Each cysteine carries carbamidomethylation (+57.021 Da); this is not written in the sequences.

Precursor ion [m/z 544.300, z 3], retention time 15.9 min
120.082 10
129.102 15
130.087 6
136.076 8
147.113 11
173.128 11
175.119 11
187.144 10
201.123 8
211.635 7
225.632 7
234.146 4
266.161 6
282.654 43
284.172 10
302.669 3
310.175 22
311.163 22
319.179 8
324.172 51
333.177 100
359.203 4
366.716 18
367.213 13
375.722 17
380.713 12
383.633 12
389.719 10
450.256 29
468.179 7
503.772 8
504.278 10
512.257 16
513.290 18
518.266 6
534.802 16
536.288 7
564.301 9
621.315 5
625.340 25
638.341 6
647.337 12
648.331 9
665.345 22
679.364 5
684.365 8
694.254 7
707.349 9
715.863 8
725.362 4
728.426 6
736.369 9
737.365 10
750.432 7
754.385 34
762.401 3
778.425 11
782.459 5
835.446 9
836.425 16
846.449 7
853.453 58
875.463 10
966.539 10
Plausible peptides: {"[Carbamyl]-RLHNTIVEINNHK": "almost certain"}
PTMs: carbamylation on the N-terminus
Share of listed intensity explained: 62%
Cleavages seen: 9 of 12
From protein: Structural maintenance of chromosomes protein 4 (SMC4, Q9NTJ3)
Taxon: Homo sapiens
Precursor neutral mass: 1629.878 Da
Peak labels: 333.177 (b(5)^2); 853.453 (y(7)); 324.172 (b(5)-H2O^2); 282.654 (b(4)^2); 754.385 (y(6)); 450.256 (b(3)); 625.340 (y(5)); 665.345 (b(5)); 836.425 (y(7)-NH3); 512.257 (y(4)); 129.102 (y(1)-H2O); 380.713 (b(6)-H2O^2); 647.337 (b(5)-H2O); 778.425 (b(6)); 147.113 (y(1)); 284.172 (y(2)); 389.719 (b(6)^2); 504.278 (b(8)^2 M+1); 966.539 (y(8)); 736.369 (y(6)-H2O); 564.301 (b(4)); 835.446 (y(7)-H2O); 503.772 (b(8)^2); 225.632 (b(3)^2); 750.432 (a(6)); 266.161 (y(2)-H2O); 130.087 (y(1)-NH3)

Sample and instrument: The sample was prepared from Homo sapiens. The sample: run type: fraction series; strain: HEK293; material: cells; fraction: 19. Proteolysis was carried out with trypsin. Fragmentation type: HCD.